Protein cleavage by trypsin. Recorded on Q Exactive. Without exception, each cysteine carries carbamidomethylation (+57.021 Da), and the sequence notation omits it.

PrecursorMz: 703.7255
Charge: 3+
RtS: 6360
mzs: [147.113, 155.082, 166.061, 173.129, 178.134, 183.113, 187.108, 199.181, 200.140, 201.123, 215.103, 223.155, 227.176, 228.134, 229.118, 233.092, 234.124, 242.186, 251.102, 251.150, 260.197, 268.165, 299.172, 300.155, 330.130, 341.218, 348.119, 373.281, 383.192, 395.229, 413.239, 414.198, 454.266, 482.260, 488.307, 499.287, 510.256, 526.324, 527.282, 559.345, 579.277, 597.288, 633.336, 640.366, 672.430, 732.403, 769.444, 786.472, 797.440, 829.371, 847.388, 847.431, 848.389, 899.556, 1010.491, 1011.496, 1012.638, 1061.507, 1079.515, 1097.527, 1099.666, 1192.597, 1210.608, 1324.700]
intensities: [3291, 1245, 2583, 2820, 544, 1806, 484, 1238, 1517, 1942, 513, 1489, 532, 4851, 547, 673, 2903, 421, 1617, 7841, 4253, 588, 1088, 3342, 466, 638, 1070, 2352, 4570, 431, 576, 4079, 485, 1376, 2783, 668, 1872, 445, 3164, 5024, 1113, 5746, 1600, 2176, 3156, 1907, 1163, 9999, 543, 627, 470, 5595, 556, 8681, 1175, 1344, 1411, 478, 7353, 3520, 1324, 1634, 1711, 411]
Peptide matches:
  LHPGLDVDYSILNLADIIK [confident, 99%]
Elemental formula: C97H157N23O29; Explained intensity: 86%; Cleavages seen: 14 of 18; Order not fixed by the main ion series: L1-H2, P3-D6
Assigned peaks: 147.113: y1; 155.082: int(PG); 173.129: int(SI-CO); 183.113: int(SI-H2O); 187.108: int(DV-CO); 199.181: int(IL-CO); 200.140: int(LN-CO); 201.123: int(SI); 215.103: int(DV); 223.155: a2; 227.176: int(IL); 228.134: int(LN); 229.118: int(LD); 233.092: int(YS-H2O); 242.186: y2-H2O; 251.102: int(YS); 251.150: b2; 260.197: y2; 268.165: int(PGL); 299.172: int(NLA); 300.155: int(LAD); 330.130: int(DVD); 341.218: int(ILN); 373.281: y3; 383.192: int(PGLD); 413.239: int(LADI); 414.198: int(NLAD); 482.260: int(PGLDV); 488.307: y4; 559.345: y5; 597.288: int(PGLDVD); 633.336: b6; 672.430: y6; 732.403: b7; 769.444: y7-NH3; 786.472: y7; 847.431: b8; 899.556: y8; 1010.491: b9; 1011.496: b9 M+1; 1012.638: y9; 1079.515: b10-H2O; 1097.527: b10; 1099.666: y10; 1192.597: b11-H2O; 1210.608: b11